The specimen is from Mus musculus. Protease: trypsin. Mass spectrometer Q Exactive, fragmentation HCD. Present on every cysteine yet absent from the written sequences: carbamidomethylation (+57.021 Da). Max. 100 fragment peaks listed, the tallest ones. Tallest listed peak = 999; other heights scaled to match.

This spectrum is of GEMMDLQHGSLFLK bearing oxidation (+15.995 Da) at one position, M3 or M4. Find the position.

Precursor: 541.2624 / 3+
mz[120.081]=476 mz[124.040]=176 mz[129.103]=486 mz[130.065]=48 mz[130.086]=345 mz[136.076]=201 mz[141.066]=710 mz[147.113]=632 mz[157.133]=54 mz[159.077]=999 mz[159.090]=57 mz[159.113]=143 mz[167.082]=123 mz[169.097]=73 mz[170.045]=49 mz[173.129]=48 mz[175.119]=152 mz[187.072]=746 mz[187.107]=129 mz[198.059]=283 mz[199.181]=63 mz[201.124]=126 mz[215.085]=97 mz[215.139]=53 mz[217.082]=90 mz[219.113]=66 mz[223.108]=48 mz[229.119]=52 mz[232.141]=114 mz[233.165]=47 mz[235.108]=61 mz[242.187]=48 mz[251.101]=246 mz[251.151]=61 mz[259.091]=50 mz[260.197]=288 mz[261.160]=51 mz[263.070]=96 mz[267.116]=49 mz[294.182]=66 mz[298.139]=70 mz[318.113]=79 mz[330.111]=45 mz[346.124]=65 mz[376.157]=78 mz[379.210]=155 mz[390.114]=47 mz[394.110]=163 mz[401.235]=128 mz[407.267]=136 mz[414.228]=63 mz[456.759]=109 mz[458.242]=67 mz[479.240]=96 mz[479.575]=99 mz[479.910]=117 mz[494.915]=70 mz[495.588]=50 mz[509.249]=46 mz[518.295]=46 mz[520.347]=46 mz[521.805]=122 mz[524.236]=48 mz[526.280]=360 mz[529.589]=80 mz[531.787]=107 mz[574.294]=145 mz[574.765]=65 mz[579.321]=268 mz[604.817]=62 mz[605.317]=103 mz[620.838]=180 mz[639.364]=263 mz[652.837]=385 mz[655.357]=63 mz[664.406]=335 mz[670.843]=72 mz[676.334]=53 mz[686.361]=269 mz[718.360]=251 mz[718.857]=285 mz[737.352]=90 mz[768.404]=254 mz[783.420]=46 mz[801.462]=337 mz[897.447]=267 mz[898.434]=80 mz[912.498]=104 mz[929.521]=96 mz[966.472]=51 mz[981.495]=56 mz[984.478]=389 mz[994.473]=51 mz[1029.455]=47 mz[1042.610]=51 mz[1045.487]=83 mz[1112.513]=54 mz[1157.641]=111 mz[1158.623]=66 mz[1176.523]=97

The modification must be on M4, not on M3, to fit b3 at 318.113 and y11++ at 652.837. Assigned site M4: GEMM[Oxidation]DLQHGSLFLK.

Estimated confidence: very strong, 99%
Fragment matches:
120.081: immonium F
129.103: y1-H2O
130.086: y1-NH3
147.113: y1
159.077: a2
187.072: b2
242.187: y2-H2O
260.197: y2
318.113: b3
376.157: int. M[Oxidation]DL
379.210: int. LQH
394.110: int. MM[Oxidation]D
401.235: y7++
407.267: y3
479.240: y12+++
479.575: y12+++ M+1
479.910: y12+++ M+2
520.347: y4
521.805: y9++
579.321: y10++
620.838: y11-CH4SO++
652.837: y11++
664.406: y6
686.361: y12-CH4SO++
718.360: y12++
718.857: y12++ M+1
801.462: y7
912.498: y8-NH3
929.521: y8
1042.610: y9
1157.641: y10